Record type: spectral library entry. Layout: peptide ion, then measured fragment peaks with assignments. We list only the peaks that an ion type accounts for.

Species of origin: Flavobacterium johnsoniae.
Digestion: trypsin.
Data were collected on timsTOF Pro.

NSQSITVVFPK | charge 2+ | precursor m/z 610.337
244.166 22 y2
391.232 53 y3
437.261 13 y8-NH3++
447.261 9 int. TVVF
509.793 12 y9++
690.418 88 y6
890.532 100 y8
1018.602 13 y9
Certainty: confident